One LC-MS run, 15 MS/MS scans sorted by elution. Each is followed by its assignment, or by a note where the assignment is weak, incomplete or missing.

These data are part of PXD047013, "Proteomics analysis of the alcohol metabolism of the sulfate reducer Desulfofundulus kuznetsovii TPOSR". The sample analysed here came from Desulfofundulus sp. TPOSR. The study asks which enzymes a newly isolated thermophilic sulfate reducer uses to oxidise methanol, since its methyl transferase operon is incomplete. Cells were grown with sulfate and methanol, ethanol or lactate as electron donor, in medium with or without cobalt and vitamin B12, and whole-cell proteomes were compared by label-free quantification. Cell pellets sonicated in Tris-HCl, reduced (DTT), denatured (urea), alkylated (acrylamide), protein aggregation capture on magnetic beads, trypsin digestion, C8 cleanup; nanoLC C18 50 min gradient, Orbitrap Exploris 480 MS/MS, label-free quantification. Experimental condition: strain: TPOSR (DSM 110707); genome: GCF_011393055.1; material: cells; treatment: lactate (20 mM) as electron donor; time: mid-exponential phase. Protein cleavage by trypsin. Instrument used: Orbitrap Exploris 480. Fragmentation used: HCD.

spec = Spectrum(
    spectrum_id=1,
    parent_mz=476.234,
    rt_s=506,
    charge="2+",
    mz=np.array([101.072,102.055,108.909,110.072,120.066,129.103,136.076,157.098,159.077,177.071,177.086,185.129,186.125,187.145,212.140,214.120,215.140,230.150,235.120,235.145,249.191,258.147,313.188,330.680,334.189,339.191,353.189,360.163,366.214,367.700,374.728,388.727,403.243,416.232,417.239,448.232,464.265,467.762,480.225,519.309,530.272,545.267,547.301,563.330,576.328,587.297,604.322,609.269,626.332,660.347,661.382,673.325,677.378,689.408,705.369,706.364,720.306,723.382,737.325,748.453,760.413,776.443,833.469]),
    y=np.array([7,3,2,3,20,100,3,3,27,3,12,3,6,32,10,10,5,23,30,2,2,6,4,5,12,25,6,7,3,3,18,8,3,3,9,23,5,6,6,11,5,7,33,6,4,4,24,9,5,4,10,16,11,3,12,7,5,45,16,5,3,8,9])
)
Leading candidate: TLQESAM(+15.99)R [highly likely, 90%]
Chemical formula: C37H66N12O15S; Explained intensity: 16%; Source protein: Trk system potassium uptake protein TrkA (SAMN02745219_01385, A0A1M6F708)
Fragment matches: y4 480.225, y5 609.269, y6 737.325, b2 215.140, y5-CH4SO 545.267, y6-CH4SO 673.325, y6-NH3 720.306, y6-H2O++ 360.163, a2 187.145, imm. Q 101.072, imm. E 102.055

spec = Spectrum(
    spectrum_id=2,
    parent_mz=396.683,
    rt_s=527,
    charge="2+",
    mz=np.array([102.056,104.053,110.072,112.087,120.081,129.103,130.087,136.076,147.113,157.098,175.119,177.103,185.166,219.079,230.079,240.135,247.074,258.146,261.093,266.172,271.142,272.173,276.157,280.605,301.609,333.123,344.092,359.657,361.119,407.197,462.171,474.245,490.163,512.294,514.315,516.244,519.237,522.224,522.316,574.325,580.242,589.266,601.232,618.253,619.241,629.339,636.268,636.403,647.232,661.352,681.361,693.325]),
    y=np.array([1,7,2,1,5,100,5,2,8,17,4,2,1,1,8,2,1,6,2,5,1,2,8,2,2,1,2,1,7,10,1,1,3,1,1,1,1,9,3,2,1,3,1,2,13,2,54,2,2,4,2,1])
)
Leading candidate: GVNDMEK [almost certain, 99%]
Chemical formula: C31H53N9O13S; Explained intensity: 81%; Source protein: Methyl-accepting chemotaxis protein (SAMN02745219_00141, A0A1M6AH07)
Fragment matches: y1 147.113, y2 276.157, y3 407.197, y4 522.224, y5 636.268, b2 157.098, b3 271.142, y1-NH3 130.087, y2-H2O 258.146, y5-H2O 618.253, y5-NH3 619.241, y6-NH3++ 359.657, a2 129.103, internal DM-CO 219.079, internal ND 230.079, internal DM 247.074, internal ME 261.093, internal NDM 361.119, internal NDME 490.163, imm. E 102.056, imm. M 104.053

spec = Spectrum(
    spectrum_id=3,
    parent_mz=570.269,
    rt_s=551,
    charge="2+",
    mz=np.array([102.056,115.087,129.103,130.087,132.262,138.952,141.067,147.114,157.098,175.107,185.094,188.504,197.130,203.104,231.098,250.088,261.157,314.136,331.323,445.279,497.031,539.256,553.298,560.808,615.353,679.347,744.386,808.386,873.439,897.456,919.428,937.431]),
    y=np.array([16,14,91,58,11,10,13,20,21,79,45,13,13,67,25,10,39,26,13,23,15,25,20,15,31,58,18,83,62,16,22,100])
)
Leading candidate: TTEESM(+15.99)ALNK [almost certain, 99%]
Chemical formula: C45H78N12O20S; Explained intensity: 78%; Source protein: Metallo-beta-lactamase family protein (SAMN02745219_00658, A0A1M6CFG6)
Fragment matches: y1 147.114, y2 261.157, y4 445.279, y6 679.347, y7 808.386, y8 937.431, b2 203.104, y1-H2O 129.103, y1-NH3 130.087, y7-CH4SO 744.386, y8-CH4SO 873.439, y8-H2O 919.428, b2-H2O 185.094, b3-H2O 314.136, a2 175.107, internal TE 231.098, imm. E 102.056

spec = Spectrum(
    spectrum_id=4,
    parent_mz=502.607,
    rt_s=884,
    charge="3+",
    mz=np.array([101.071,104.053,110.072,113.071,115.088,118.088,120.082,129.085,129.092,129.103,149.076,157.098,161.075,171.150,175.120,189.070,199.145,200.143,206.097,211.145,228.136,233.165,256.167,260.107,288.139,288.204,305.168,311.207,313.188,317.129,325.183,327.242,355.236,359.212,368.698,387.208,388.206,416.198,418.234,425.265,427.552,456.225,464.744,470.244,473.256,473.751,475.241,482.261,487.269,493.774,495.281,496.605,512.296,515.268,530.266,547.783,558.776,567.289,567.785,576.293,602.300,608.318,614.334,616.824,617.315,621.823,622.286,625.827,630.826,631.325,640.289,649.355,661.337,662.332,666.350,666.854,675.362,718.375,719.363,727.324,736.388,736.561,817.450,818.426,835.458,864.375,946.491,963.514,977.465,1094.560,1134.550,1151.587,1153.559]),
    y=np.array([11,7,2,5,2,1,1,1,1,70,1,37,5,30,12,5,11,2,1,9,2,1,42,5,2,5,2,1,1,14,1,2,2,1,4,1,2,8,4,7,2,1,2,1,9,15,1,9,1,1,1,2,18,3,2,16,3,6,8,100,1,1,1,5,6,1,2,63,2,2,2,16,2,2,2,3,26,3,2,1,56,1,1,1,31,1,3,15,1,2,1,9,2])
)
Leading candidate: GVVVGMQVSHSHIR [almost certain, 99%]
Chemical formula: C64H108N22O18S; Explained intensity: 91%; Source protein: Large ribosomal subunit protein bL28 (rpmB, A0A1M6KG55)
Fragment matches: y1 175.120, y2 288.204, y3 425.265, y4 512.296, y5 649.355, y5++ 325.183, y6 736.388, y6++ 368.698, y7 835.458, y7++ 418.234, y8 963.514, y8++ 482.261, y9 1094.560, y9++ 547.783, y10 1151.587, y10++ 576.293, y11++ 625.827, y12++ 675.362, b2 157.098, b3 256.167, b4 355.236, b13++ 666.350, y6-H2O 718.375, y6-NH3 719.363, y7-H2O 817.450, y7-NH3 818.426, y8-NH3 946.491, y8-H2O++ 473.256, y8-NH3++ 473.751, y10-NH3 1134.550, y10-H2O++ 567.289, y10-NH3++ 567.785, y11-H2O++ 616.824, y11-NH3++ 617.315, y12-NH3++ 666.854, a2 129.103, a4 327.242, parent-H2O+++ 496.605, internal GM-CO 161.075, internal VV-CO 171.150, internal GM 189.070, internal VV 199.145, internal QV 228.136, internal MQ 260.107, internal VGM 288.139, internal GMQ 317.129, internal VVGM 387.208, internal VGMQ 416.198, internal HSHI 475.241, imm. Q 101.071, imm. M 104.053, imm. H 110.072

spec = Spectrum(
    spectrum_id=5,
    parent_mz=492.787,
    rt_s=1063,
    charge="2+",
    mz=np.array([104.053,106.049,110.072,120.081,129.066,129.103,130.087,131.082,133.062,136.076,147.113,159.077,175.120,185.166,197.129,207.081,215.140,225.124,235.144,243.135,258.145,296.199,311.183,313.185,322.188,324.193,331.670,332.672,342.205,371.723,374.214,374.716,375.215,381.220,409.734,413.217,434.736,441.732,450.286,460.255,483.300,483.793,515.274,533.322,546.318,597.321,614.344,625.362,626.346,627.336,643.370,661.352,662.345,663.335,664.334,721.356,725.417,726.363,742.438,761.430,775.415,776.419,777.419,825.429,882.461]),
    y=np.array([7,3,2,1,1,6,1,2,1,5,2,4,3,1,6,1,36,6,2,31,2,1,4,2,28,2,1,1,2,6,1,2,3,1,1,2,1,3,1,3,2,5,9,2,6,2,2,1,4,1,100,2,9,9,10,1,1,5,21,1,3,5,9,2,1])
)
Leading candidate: EIVPGRWK [highly likely, 95%]
Chemical formula: C46H73N13O11; Explained intensity: 65%; Source protein: Phosphoesterase RecJ domain-containing protein (SAMN02745219_00309, A0A1M6B4V9)
Fragment matches: y1 147.113, y4 546.318, y5 643.370, y5++ 322.188, y6 742.438, y6++ 371.723, b2 243.135, b3 342.205, y1-H2O 129.103, y1-NH3 130.087, y5-NH3 626.346, y6-NH3 725.417, b2-H2O 225.124, b3-H2O 324.193, a2 215.140, internal VP 197.129, internal PGR 311.183

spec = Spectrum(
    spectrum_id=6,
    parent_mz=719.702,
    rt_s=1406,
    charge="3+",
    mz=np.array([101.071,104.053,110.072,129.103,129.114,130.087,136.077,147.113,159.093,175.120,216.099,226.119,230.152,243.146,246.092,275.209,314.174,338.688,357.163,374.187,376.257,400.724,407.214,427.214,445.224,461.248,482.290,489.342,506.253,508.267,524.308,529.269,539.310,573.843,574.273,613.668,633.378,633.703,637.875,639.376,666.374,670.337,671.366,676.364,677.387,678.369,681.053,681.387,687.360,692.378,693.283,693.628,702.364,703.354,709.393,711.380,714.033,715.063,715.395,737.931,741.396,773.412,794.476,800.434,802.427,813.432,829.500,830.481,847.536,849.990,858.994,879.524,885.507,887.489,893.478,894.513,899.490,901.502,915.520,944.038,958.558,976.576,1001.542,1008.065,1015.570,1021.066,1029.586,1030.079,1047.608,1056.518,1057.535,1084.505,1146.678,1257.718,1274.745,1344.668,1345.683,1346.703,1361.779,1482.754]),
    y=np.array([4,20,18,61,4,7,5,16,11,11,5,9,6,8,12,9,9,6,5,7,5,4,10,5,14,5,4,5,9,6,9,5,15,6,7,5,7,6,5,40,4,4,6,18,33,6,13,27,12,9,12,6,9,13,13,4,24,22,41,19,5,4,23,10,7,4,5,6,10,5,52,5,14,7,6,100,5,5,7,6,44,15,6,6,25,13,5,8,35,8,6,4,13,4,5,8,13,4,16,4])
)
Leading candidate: GFDRVINIWGADHHGHVAR [highly likely, 90%]
Chemical formula: C96H141N33O25; Explained intensity: 14%; Source protein: Arginine--tRNA ligase (argS, A0A1M6KBN1)
Fragment matches: y1 175.120, y4 482.290, y5 539.310, y6 676.364, y6++ 338.688, y7 813.432, y7++ 407.214, y10 1056.518, b7 802.427, b8 915.520, b12 1344.668, b6-NH3 671.366, parent-NH3+++ 714.033, imm. H 110.072, imm. R 129.114, imm. W 159.093, b12 isotope 1345.683

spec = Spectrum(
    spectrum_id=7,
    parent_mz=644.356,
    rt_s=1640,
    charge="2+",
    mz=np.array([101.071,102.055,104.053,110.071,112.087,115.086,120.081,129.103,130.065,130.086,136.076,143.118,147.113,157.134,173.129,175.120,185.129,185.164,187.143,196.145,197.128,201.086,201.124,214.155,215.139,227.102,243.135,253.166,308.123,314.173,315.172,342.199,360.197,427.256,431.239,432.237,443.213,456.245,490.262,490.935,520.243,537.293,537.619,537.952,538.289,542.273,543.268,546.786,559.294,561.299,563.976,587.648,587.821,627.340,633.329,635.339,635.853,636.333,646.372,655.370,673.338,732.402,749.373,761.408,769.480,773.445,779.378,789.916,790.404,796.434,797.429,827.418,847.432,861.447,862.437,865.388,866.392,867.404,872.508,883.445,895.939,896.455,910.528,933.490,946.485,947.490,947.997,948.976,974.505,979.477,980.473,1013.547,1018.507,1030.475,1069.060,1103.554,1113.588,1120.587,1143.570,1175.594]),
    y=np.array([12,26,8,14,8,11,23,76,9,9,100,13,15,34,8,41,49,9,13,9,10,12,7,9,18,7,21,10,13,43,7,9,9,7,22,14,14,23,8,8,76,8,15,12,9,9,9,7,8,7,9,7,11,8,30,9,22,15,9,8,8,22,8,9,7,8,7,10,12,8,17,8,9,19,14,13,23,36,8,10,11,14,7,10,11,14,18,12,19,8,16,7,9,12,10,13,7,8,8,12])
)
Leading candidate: IAELEVLPM(+15.99)EK [highly likely, 90%]
Chemical formula: C57H98N12O19S; Explained intensity: 34%
Fragment matches: y1 147.113, y4 520.243, y5 633.329, y6 732.402, y7 861.447, y8 974.505, y9 1103.554, b2 185.129, b3 314.173, b4 427.256, b6 655.370, y1-H2O 129.103, y1-NH3 130.086, y4-CH4SO 456.245, y8-CH4SO 910.528, b5-H2O 538.289, a2 157.134, parent-H2O++ 635.339, internal AELE 443.213, imm. E 102.055, imm. M 104.053

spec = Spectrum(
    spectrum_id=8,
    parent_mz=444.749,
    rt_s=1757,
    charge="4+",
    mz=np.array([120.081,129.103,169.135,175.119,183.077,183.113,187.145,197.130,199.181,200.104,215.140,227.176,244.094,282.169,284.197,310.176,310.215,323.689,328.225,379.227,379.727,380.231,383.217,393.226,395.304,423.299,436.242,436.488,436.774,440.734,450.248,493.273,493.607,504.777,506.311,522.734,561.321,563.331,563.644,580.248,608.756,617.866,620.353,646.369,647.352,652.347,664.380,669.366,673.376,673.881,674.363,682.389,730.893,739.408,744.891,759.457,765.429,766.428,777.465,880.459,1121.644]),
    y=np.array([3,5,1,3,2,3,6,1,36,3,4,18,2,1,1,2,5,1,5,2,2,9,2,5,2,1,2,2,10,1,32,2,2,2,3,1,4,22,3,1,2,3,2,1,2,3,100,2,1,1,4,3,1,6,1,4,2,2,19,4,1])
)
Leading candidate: AQVNEILKDIGREYK [highly likely, 90%]
Chemical formula: C78H130N22O25; Explained intensity: 13%; Source protein: Heterodisulfide reductase subunit B (SAMN02745219_00973, A0A1M6DMQ0)
Fragment matches: y2 310.176, y5 652.347, y6 765.429, y6++ 383.217, y7 880.459, y7++ 440.734, y8++ 504.777, y9 1121.644, y9++ 561.321, y10++ 617.866, y11++ 682.389, y12++ 739.408, y12+++ 493.273, b2 200.104, y1-H2O 129.103, y11-H2O++ 673.376, y11-NH3++ 673.881, y12-NH3++ 730.893, b2-NH3 183.077, y12+++ isotope 493.607

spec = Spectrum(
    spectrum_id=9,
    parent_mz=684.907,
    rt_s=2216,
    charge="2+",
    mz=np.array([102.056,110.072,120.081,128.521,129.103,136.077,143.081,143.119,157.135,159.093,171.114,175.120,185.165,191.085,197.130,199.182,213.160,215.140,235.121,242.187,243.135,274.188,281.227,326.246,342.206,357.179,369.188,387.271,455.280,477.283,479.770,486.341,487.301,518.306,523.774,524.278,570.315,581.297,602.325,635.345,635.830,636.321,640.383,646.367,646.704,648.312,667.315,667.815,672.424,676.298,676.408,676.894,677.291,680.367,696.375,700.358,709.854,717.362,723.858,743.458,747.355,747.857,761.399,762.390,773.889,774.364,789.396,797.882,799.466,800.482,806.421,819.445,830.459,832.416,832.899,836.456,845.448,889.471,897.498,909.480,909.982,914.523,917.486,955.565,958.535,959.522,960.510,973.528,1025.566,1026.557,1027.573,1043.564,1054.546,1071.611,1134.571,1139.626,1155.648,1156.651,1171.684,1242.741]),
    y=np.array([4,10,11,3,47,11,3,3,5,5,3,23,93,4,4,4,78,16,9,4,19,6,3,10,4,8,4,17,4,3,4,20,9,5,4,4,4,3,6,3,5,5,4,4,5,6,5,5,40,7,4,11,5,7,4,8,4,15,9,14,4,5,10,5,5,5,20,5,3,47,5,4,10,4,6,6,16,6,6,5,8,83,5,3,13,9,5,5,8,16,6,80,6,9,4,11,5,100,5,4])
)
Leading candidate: LVLENGAWVLVR [almost certain, 99%]
Chemical formula: C64H105N17O16; Explained intensity: 58%; Source protein: Phosphoglucomutase (SAMN02745219_02185, A0A1M6I1P1)
Fragment matches: y1 175.120, y2 274.188, y3 387.271, y4 486.341, y5 672.424, y6 743.458, y7 800.482, y8 914.523, y9 1043.564, y10 1156.651, b2 213.160, b3 326.246, y8-NH3 897.498, y9-H2O 1025.566, y10-NH3 1139.626, y10-NH3++ 570.315, b7-NH3 680.367, a2 185.165, internal LE-CO 215.140, internal LE 243.135, internal VLE 342.206, internal LEN 357.179, imm. E 102.056, imm. W 159.093
Probably co-isolated: RPDGSYIKFDENAAVIIKDDKSPR (4+, m/z 684.36): b3 369.188, y4 487.301, y5 602.325, b7 789.396, y7 845.448, b8 917.486, y8 958.535

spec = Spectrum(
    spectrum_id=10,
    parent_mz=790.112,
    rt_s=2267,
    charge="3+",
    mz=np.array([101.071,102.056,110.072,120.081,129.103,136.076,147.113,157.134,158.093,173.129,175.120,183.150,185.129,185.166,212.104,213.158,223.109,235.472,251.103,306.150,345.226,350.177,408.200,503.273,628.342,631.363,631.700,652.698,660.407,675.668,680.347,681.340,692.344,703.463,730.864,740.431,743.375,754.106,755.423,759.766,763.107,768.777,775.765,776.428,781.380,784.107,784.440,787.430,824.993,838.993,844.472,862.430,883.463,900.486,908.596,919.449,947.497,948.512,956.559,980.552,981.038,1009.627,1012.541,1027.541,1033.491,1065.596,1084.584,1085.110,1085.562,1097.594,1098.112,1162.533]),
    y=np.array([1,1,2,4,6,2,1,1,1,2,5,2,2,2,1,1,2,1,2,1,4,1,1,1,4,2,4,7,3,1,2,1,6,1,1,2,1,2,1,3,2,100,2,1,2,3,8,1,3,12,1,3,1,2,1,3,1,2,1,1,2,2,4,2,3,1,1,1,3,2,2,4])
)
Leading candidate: ALIDRLLLTPGRIEDM(+15.99)AEGLR [highly likely, 90%]
Chemical formula: C102H178N30O32S; Explained intensity: 62%; Source protein: Gamma-glutamyl phosphate reductase (proA, A0A1M6FHS5)
Fragment matches: y1 175.120, y3 345.226, y6 692.344, y12++ 680.347, y13++ 730.864, y16++ 900.486, b2 185.129, b8 908.596, b9 1009.627, b12++ 660.407, b15++ 838.993, b18++ 1012.541, b20++ 1097.594, y1-NH3 158.093, y6-CH4SO 628.342, y7-CH4SO 743.375, y18-NH3++ 1027.541, a2 157.134, parent-CH4SO+++ 768.777, parent-H2O+++ 784.107, parent-NH3+++ 784.440, imm. E 102.056

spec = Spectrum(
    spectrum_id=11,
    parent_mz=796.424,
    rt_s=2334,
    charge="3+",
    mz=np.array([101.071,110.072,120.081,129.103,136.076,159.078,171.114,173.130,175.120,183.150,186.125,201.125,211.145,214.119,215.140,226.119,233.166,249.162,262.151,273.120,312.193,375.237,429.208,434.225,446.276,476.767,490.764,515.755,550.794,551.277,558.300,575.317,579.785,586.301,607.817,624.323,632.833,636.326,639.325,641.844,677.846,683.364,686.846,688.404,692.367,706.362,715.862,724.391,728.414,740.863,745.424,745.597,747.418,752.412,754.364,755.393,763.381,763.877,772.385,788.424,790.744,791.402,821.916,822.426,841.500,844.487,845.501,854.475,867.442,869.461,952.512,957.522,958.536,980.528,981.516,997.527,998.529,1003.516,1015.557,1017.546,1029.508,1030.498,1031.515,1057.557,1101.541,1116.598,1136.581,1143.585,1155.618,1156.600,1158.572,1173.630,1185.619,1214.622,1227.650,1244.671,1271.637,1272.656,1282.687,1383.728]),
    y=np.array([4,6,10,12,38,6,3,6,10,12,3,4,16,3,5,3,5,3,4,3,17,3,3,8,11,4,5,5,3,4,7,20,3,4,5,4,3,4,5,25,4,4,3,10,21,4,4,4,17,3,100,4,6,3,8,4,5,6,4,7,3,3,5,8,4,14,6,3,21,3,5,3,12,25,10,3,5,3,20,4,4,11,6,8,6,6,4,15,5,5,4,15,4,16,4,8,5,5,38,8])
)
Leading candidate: IPGSHFLDLYAGTGNVGIEALSR [almost certain, 99%]
Chemical formula: C107H167N29O33; Explained intensity: 59%; Source protein: 16S rRNA (Guanine(966)-N(2))-methyltransferase RsmD (SAMN02745219_02878, A0A1M6KGM6)
Fragment matches: y1 175.120, y2 262.151, y3 375.237, y4 446.276, y5 575.317, y6 688.404, y7 745.424, y8 844.487, y9 958.536, y10 1015.557, y11 1116.598, y12 1173.630, y13 1244.671, b2 211.145, b6 639.325, b7 752.412, b8 867.442, b8++ 434.225, b9 980.528, b9++ 490.764, b10 1143.585, b11 1214.622, b11++ 607.817, b12 1271.637, b12++ 636.326, b13++ 686.846, b15++ 772.385, b16++ 821.916, y10-NH3 998.529, y12-H2O 1155.618, y12-NH3 1156.600, y13-NH3 1227.650, b13-H2O++ 677.846, b14-H2O++ 706.362, b15-H2O++ 763.381, b15-NH3++ 763.877, a2 183.150, parent-NH3+++ 790.744, internal GT 159.078, internal GI 171.114, internal LS-CO 173.130, internal NV-CO 186.125, internal LS 201.125, internal NV 214.119, internal TGN 273.120, imm. H 110.072, imm. F 120.081, imm. Y 136.076

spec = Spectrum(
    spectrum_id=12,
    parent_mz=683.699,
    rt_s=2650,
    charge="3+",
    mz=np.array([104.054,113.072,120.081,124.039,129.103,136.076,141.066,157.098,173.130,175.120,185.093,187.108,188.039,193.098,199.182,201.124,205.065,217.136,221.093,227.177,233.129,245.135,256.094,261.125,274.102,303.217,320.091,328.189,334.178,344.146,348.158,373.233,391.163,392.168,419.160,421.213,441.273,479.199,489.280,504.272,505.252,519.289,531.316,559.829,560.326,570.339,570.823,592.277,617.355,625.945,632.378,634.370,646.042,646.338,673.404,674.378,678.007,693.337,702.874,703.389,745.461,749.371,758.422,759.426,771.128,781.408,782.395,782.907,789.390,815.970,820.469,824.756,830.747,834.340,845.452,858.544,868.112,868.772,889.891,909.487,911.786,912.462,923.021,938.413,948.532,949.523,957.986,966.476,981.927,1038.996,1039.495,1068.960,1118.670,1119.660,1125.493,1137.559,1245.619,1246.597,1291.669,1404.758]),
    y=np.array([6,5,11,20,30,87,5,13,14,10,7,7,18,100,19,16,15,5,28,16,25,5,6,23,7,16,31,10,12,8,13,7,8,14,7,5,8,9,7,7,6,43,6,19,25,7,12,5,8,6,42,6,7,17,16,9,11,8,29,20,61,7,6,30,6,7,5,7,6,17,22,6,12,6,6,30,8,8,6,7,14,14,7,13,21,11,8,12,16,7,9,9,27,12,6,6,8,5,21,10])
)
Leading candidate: GM(+15.99)DVLLIDDIQFLAGKER [almost certain, 99%]
Chemical formula: C90H149N23O29S; Explained intensity: 24%; Source protein: Chromosomal replication initiator protein DnaA (dnaA, A0A1M6D235)
Fragment matches: y1 175.120, y4 489.280, y5 560.326, y6 673.404, y7 820.469, y8 948.532, y9++ 531.316, y11 1291.669, y11++ 646.338, y12 1404.758, y12++ 702.874, y13++ 759.426, y14++ 815.970, y16++ 923.021, b2 205.065, b3 320.091, b4 419.160, b7 758.422, b2-CH4SO 141.066, b3-CH4SO 256.094, internal DVL 328.189, internal IDD 344.146, internal DVLL 441.273, imm. M 104.054, imm. F 120.081

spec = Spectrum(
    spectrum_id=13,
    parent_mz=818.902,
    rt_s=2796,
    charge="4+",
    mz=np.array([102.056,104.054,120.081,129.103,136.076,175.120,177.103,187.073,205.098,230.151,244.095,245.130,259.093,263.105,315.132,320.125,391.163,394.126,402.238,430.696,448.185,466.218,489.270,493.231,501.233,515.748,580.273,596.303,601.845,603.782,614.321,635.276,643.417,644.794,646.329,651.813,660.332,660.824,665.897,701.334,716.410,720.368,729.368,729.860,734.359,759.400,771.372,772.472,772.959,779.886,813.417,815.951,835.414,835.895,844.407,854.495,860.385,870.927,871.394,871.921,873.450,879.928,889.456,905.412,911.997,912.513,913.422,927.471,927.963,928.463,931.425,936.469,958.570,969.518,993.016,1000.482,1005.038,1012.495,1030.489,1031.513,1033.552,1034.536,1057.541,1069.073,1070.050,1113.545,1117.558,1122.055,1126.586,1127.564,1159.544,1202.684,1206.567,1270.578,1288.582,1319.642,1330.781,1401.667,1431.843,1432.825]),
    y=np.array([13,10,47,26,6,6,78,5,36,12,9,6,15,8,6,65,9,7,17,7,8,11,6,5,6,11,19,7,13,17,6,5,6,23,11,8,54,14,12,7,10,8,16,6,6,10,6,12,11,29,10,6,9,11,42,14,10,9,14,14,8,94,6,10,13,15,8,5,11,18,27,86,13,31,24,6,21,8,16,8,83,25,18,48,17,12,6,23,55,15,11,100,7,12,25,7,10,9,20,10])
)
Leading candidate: EAKGDLMDAVEEILAETNRENANVGNSPSAK [almost certain, 99%]
Chemical formula: C134H222N40O53S; Explained intensity: 45%; Source protein: Ribonucleoside-triphosphate reductase class III catalytic subunit (SAMN02745219_00654, A0A1M6CET6)
Fragment matches: y4 402.238, y5 489.270, y7 660.332, y8 759.400, y9 873.450, y14++ 729.368, y15++ 779.886, y16++ 844.407, y17++ 879.928, y18++ 936.469, y19++ 993.016, y20++ 1057.541, y21++ 1122.055, b5 501.233, b6 614.321, b8 860.385, b8++ 430.696, b9 931.425, b9++ 466.218, b10 1030.489, b10++ 515.748, b11 1159.544, b11++ 580.273, b12 1288.582, b12++ 644.794, b13 1401.667, b13++ 701.334, y1-H2O 129.103, y10-NH3 927.471, y14-H2O++ 720.368, y15-NH3++ 771.372, y16-H2O++ 835.414, y16-NH3++ 835.895, y17-H2O++ 870.927, y18-NH3++ 927.963, y21-NH3++ 1113.545, b6-H2O 596.303, b9-H2O 913.422, b10-H2O 1012.495, b12-H2O 1270.578, a1 102.056, internal DA 187.073, internal EN 244.095, internal EE 259.093, internal ENA 315.132, imm. M 104.054, y18-NH3++ isotope 928.463

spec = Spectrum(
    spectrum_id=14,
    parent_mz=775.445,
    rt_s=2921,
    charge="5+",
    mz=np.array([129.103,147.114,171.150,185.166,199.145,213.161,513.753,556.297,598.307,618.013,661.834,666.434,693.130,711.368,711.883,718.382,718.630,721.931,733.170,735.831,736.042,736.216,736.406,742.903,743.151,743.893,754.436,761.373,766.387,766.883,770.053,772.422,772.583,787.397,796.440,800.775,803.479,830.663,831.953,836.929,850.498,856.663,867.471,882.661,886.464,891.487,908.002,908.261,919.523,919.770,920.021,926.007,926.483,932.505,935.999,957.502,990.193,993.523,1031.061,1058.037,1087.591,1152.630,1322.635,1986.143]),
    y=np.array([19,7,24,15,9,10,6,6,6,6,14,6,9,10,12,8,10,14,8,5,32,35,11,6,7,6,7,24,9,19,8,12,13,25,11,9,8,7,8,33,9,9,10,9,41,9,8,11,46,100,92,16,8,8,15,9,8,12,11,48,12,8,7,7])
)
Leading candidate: VVPGRPIPEEYTRENLPLLEKGIENLIHHIGIVK [about even, 60%]
Fragment matches: y1 147.114, y6 666.434, y7 803.479, y13++ 721.931, y15++ 850.498, b2 199.145, b16++ 926.007, b18++ 1031.061, b19++ 1087.591, y1-H2O 129.103, a2 171.150

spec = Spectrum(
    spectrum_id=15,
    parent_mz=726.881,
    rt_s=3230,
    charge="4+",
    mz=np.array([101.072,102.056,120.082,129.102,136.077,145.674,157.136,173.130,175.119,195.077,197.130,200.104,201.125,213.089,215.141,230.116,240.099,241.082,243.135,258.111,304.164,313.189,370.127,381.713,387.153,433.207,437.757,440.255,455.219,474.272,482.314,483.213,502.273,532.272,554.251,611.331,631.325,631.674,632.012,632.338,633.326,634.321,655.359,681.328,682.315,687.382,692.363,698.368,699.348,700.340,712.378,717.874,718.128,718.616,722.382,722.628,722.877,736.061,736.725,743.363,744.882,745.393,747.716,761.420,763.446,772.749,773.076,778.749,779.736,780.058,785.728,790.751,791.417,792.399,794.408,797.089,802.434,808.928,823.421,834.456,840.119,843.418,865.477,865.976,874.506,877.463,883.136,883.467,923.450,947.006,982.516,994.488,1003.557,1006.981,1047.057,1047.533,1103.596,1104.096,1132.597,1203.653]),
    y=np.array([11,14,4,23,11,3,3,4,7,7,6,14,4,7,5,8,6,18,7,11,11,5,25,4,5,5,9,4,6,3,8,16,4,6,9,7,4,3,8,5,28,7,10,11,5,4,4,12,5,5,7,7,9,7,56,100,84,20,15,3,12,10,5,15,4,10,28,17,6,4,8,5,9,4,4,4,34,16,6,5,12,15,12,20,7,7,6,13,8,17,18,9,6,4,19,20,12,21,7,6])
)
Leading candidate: QEELAQLEAYLKDLQEEIKTVEER [almost certain, 99%]
Chemical formula: C126H206N32O46; Explained intensity: 72%; Source protein: DUF5320 domain-containing protein (SAMN02745219_02397, A0A1M6IQL8)
Fragment matches: y1 175.119, y2 304.164, y3 433.207, y4 532.272, y5 633.326, y6 761.420, y7 874.506, y7++ 437.757, y8 1003.557, y8++ 502.273, y9 1132.597, y11++ 687.382, y12++ 744.882, y13++ 808.928, y14++ 865.477, y15++ 947.006, y15+++ 631.674, y16++ 982.516, y16+++ 655.359, y17++ 1047.057, y17+++ 698.368, y18++ 1103.596, y18+++ 736.061, y19+++ 778.749, y20+++ 802.434, y21+++ 840.119, y22+++ 883.136, b2 258.111, b3 387.153, b6 699.348, b2-H2O 240.099, b2-NH3 241.082, b3-NH3 370.127, b4-NH3 483.213, b5-NH3 554.251, b6-H2O 681.328, b6-NH3 682.315, b7-H2O 794.408, b8-H2O 923.450, b9-H2O 994.488, b17-H2O++ 1006.981, a1 101.072, a2 230.116, parent-H2O++++ 722.382, parent-NH3++++ 722.628, internal TV-CO 173.130, internal AQ 200.104, internal TV 201.125, internal EL-CO 215.141, internal EL 243.135, internal LAQ 313.189, imm. E 102.056, imm. Y 136.077, parent-NH3++++ isotope 722.877, y14++ isotope 865.976, y22+++ isotope 883.467, y18++ isotope 1104.096